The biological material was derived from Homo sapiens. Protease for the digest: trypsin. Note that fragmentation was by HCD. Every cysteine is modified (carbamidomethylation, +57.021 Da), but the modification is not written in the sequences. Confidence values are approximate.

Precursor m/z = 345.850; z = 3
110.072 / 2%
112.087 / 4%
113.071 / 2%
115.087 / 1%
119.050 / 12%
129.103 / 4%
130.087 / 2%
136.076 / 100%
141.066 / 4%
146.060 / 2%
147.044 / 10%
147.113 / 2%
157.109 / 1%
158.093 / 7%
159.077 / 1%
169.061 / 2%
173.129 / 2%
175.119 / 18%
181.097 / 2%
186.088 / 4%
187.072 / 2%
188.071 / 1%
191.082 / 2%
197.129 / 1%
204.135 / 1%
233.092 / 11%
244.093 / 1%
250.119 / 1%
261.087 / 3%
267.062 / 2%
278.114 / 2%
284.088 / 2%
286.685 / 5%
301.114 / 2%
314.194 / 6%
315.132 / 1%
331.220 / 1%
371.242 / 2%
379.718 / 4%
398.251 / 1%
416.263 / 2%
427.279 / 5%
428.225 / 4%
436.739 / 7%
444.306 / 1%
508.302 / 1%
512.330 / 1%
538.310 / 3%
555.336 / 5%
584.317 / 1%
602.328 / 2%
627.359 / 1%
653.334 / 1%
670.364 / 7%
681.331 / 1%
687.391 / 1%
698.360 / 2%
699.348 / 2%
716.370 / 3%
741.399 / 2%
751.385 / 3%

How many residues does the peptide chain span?
The peptide is 8 residues long.

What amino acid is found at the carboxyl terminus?
Arginine [R].

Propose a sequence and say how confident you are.
YNADQIRR
Confidence: firm, 99%

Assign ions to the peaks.
136.076 -> Imm-Y; 175.119 -> y1+; 158.093 -> y1-NH3+; 670.364 -> y5-NH3+; 436.739 -> y7++; 314.194 -> y2-NH3+; 555.336 -> y4-NH3+; 427.279 -> y3-NH3+; 286.685 -> y4++; 112.087 -> Imm-R-NH3; 379.718 -> y6++; 428.225 -> y7-NH3++; 186.088 -> internal NA; 261.087 -> b2-NH3+; 278.114 -> b2+; 187.072 -> internal AD; 301.114 -> internal NAD; 741.399 -> y6-NH3+; 244.093 -> internal DQ; 315.132 -> internal ADQ; 687.391 -> y5+; 331.220 -> y2+; 159.077 -> internal AD-CO; 398.251 -> internal QIR; 157.109 -> y1-H2O+; 250.119 -> a2+; 444.306 -> y3+